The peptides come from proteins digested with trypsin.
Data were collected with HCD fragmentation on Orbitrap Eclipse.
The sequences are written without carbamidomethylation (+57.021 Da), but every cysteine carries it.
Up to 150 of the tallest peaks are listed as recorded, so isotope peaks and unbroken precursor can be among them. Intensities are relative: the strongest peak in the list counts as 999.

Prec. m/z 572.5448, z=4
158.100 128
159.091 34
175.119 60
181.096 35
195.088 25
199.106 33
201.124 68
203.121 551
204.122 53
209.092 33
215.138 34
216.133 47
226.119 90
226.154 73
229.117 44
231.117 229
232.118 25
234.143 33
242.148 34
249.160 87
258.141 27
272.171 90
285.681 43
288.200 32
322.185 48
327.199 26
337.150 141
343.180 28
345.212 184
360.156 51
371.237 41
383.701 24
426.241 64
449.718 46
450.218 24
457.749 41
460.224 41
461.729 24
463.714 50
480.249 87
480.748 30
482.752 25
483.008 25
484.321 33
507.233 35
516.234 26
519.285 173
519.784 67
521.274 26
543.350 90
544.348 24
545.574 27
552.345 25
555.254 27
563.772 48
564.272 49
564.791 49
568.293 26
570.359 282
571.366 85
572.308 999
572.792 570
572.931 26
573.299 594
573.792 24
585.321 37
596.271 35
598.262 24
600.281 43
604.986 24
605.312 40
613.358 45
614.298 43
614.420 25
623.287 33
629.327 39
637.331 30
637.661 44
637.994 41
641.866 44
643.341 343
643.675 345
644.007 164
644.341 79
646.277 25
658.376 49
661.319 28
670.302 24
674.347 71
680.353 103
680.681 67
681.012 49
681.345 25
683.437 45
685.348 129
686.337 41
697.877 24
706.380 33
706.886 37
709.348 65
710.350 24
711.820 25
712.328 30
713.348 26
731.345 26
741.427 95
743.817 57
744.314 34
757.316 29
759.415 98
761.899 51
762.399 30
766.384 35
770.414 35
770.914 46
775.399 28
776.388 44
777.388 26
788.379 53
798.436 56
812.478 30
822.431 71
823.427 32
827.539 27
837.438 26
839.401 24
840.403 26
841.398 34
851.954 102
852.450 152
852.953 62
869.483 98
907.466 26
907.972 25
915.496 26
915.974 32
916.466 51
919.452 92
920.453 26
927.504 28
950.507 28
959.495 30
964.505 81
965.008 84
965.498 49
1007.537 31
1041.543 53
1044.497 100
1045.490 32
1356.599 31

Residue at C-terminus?
Lysine, symbol K.

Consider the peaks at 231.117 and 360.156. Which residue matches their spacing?
Here the gap is 129.039, a match for glutamate (E) with its residue mass of 129.043.

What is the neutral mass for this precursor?
2286.150 Da, where the mass equals 4 times (m/z − 1.00728).

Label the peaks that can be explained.
345.212 = y3+ +PTK; 570.359 = y5+ +PK; 285.681 = y5++; 683.437 = y6+ +I; 812.478 = y7+ +E; 927.504 = y8+ +D; 1041.543 = y9+ +N; 521.274 = y9++; 585.321 = y10++ +K; 641.866 = y11++ +L; 706.380 = y12++ +E; 770.414 = y13++ +Q; 851.954 = y14++ +Y; 568.293 = y14+++; 915.974 = y15++ +Q; 964.505 = y16++ +P; 643.341 = y16+++; 482.752 = y16++++; 686.337 = y17+++ +E; 231.117 = b2+ +MV; 360.156 = b3+ +E; 327.199 = y3-H2O+; 552.345 = y5-H2O+; 697.877 = y12-NH3++; 761.899 = y13-NH3++; 907.466 = y15-NH3++; 203.121 = a2+; 646.277 = internal-PQYQE; 204.122 = a2+ iso1; 232.118 = b2+ iso1; 571.366 = y5+ iso1; 643.675 = y16+++ iso1; 644.007 = y16+++ iso2; 644.341 = y16+++ iso3; 706.886 = y12++ iso1; 762.399 = y13-NH3++ iso1; 770.914 = y13++ iso1; 852.450 = y14++ iso1; 852.953 = y14++ iso2; 907.972 = y15-NH3++ iso1; 965.008 = y16++ iso1

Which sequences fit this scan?
MVEPQYQELKNDEIPKPTK
Match probability: 0.99